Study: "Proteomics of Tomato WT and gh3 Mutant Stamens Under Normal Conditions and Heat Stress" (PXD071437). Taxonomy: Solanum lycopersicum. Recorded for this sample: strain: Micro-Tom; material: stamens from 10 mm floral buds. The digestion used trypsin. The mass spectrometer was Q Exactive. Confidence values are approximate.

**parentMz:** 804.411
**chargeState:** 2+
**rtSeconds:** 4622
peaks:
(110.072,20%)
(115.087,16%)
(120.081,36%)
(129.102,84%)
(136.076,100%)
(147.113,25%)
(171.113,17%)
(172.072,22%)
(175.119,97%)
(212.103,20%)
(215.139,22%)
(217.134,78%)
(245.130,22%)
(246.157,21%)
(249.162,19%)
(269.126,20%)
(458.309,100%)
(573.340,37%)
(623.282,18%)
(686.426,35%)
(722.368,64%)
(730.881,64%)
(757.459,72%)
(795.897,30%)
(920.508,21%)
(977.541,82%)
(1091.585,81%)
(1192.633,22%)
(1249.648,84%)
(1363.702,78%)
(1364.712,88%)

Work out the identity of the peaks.
- 175.119: y_1
- 246.157: y_2
- 458.309: y_4
- 573.340: y_5
- 686.426: y_6
- 757.459: y_7
- 920.508: y_8
- 977.541: y_9
- 1091.585: y_10
- 1192.633: y_11
- 1249.648: y_12
- 1363.702: y_13
- 730.881: y_14++
- 245.130: b_2
- 722.368: y_14-NH3++
- 217.134: a_2
- 795.897: precursor-NH3++
- 172.072: internal NG
- 212.103: internal PN
- 269.126: internal PNG
- 120.081: imm. F
- 136.076: imm. Y
- 1364.712: y_13 iso1

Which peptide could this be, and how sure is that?
  FPNGTNGYALDVLAR | confident

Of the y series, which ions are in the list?
y1, y2, y4, y5, y6, y7, y8, y9, y10, y11, y12, y13 and y14.

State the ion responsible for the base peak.
m/z 136.076 is assigned as imm. Y, that is, the immonium ion of tyrosine.